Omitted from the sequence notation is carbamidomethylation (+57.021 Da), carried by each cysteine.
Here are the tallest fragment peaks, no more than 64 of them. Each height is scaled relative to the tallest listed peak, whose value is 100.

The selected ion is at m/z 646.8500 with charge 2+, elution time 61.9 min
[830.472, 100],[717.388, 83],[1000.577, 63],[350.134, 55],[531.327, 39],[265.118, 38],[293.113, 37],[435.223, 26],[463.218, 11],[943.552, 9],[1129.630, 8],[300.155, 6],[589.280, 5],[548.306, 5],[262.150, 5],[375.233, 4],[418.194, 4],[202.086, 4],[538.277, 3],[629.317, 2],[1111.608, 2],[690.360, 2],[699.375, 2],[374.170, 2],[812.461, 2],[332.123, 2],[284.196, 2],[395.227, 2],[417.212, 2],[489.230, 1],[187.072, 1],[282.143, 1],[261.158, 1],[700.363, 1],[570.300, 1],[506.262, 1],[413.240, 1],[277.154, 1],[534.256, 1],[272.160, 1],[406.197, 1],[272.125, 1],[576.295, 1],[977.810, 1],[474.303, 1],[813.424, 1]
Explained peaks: y8 at 830.472, y7 at 717.388, y10 at 1000.577, b3 at 350.134, y5 at 531.327, a2 at 265.118, b2 at 293.113, a4 at 435.223, b4 at 463.218, y9 at 943.552, y11 at 1129.630, int. EGI at 300.155, y2 at 262.150, y3 at 375.233, y11-H2O at 1111.608, y7-H2O at 699.375, y8-H2O at 812.461, b3-H2O at 332.123, int. GIL at 284.196, int. EG at 187.072, int. EGI-H2O at 282.143, y7-NH3 at 700.363, int. EGIL at 413.240, int. N[Deamidated]GV at 272.125, y4 at 474.303
Candidate: YEGILAN[Deamidated]GVLSR
Probability correct: 99%
Modified residues: deamidation on N7; Calculated monoisotopic mass: 1291.6772 Da; Precursor error: +6.4 ppm; Intensity explained: 92%; Cleavages seen: 9 of 11; Species: Homo sapiens; Order taken from the database: A6-N7, S11-R12

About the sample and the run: The analysed material came from Homo sapiens. Conditions of this sample: material: exosomes (extracellular vesicles) from AML blasts; clinical group: acute myeloid leukemia; method: LC-MS/MS, Q Exactive. For digestion, trypsin was used. The fragments were produced by HCD.